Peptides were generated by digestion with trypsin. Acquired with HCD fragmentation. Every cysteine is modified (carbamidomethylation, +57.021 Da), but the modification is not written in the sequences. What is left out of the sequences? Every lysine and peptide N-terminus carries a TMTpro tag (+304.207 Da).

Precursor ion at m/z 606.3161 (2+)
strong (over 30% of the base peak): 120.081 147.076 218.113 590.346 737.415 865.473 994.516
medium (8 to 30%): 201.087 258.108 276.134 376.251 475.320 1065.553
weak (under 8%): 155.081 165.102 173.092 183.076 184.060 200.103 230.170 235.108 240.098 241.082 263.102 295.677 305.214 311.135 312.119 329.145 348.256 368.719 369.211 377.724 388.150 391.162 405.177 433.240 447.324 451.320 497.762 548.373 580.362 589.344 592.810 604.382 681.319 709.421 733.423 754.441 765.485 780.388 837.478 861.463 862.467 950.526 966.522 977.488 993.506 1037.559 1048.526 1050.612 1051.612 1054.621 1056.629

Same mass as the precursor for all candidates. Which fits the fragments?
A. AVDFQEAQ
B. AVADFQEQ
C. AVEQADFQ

The answer is A, AVDFQEAQ. b and y ions with a match: 9 for A, 4 for B and 4 for C.

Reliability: 99%
Annotated peaks: 147.076: y1 +Q; 218.113: y2 +A; 376.251: b1 +A; 475.320: b2 +V; 590.346: b3 +D; 737.415: b4 +F; 865.473: b5 +Q; 994.516: b6 +E; 1065.553: b7 +A; 200.103: y2-18; 201.087: y2-17; 329.145: y3-18; 977.488: b6-17; 1048.526: b7-17; 348.256: a1; 447.324: a2; 709.421: a4; 837.478: a5; 966.522: a6; 1037.559: a7; 235.108: internal-DF-28; 240.098: internal-QE-18; 258.108: internal-QE; 263.102: internal-DF; 276.134: internal-FQ; 391.162: internal-DFQ; 405.177: internal-FQE; 120.081: imm. F; 305.214: intact tag